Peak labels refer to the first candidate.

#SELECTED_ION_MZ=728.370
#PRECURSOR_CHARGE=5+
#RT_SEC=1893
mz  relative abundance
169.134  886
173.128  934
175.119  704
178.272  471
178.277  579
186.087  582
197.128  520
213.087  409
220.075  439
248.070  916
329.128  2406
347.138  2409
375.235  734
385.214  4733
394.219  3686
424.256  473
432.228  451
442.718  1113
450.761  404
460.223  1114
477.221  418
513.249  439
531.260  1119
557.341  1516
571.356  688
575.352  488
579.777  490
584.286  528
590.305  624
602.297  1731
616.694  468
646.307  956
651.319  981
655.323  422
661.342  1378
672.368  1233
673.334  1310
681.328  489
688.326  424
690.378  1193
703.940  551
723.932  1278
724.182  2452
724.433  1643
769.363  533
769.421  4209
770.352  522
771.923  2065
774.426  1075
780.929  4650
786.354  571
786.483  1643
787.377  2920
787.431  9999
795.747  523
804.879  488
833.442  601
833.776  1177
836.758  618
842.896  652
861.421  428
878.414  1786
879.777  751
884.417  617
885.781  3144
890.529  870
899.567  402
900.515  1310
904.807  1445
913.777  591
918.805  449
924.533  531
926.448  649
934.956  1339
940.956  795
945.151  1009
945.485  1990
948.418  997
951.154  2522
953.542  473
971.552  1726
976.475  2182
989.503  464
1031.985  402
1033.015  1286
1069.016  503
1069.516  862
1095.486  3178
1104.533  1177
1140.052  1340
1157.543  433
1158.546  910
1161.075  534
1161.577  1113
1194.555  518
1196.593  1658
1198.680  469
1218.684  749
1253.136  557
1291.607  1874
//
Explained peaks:
y1 +R 175.12
y3 +LS 375.24
y5 +SL 575.35
y6 +D 690.38
y7 +P 787.43
y7^2 394.22
y8 +L 900.52
y8^2 450.76
y9 +A 971.55
y11 +NI 1198.68
y14^2 +PHQ 780.93
y22^3 836.76
y23^3 +F 885.78
y24^3 +V 918.81
b2 +C(cam)S 248.07
b3 +V 347.14
b4 +I 460.22
b5 +A 531.26
b6 +A 602.30
b7 +A 673.33
b8 +N 787.38
y5-H2O 557.34
y6-H2O 672.37
y7-H2O 769.42
y7-H2O^2 385.21
y9-H2O 953.54
y14-H2O^2 771.92
b3-H2O 329.13
b5-H2O 513.25
b6-H2O 584.29
b7-H2O 655.32
b8-H2O 769.36
b8-NH3 770.35
a2 220.08
a4 432.23
internal PV-CO 169.13
internal AN 186.09
internal PV 197.13
internal DP 213.09
internal PHQN 477.22
internal PHQNI 590.31
internal PHQNIA 661.34
Plausible peptides: {"C(cam)SVIAAANPVFGQYDVNRDPHQNIALPDSLLSR": "secure"}
Mods: carbamidomethylation on C1 | Molecular formula: C158H249N47O50S | Monoisotopic mass: 3636.8107 Da | Bonds covered: 19 of 32 | Source protein: DNA replication licensing factor MCM3 (MCM3, P24279) | Protein's organism: Saccharomyces cerevisiae | Precursor neutral mass: 3636.814 Da

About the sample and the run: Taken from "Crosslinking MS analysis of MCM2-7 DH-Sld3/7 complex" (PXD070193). organism=Saccharomyces cerevisiae. Proteolysis: trypsin. Data acquired on Orbitrap Fusion Lumos.